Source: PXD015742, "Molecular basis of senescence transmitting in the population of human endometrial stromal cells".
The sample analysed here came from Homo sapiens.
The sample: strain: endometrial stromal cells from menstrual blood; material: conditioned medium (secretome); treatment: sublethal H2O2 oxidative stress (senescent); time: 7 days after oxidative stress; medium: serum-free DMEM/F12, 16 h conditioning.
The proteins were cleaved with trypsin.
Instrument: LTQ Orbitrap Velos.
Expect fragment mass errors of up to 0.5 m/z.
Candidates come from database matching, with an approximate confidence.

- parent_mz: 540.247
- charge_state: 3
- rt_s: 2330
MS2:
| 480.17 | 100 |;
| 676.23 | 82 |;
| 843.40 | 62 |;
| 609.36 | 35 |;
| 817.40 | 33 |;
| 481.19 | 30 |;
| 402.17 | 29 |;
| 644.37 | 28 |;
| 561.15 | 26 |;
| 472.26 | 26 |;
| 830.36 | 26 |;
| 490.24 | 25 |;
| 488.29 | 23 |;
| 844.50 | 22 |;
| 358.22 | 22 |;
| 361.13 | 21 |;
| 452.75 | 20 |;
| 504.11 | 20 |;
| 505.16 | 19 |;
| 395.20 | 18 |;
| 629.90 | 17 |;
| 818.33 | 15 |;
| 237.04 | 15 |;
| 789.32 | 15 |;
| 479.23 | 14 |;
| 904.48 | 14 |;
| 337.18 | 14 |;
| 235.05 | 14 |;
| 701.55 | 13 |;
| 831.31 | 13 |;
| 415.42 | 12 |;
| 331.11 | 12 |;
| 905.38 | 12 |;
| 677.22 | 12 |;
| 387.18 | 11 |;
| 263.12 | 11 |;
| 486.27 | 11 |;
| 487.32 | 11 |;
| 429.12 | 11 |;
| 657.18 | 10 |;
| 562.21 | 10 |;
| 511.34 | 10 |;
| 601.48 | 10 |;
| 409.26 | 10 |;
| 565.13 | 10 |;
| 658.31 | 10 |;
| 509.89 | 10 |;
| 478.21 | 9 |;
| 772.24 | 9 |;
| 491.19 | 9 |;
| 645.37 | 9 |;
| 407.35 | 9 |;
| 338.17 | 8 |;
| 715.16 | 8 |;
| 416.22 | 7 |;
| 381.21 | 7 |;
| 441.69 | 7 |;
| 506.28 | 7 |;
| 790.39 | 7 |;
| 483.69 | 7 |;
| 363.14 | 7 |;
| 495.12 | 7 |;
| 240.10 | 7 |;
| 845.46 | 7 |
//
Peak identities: 331.11: b3 | 358.22: b7++ | 361.13: y2 | 395.20: y6++ | 402.17: b4 | 452.75: y7++ | 472.26: b9++ or y3-H2O | 488.29: y8++ | 490.24: y3 | 491.19: y3 13C | 561.15: y4 | 562.21: y4 13C | 565.13: b11++ | 609.36: y10++ | 629.90: b12++ | 676.23: y5 | 677.22: y5 13C | 701.55: y12++ | 715.16: b7 | 789.32: y6 | 790.39: y6 13C | 830.36: b8 | 831.31: b8 13C | 904.48: y7
Likeliest peptide: GC[Carbamidomethyl]LANQADLDAEWR (prob. 99%)
Modified residues: carbamidomethylation on C2
Molecular formula: C67H103N21O24S
Cleavages seen: 10 of 13
Source protein: Glypican-1 (GPC1, P35052)
Location: 278-291
Species: Homo sapiens
Residues whose order the peaks leave open: G1-C2, N5-Q6, W13-R14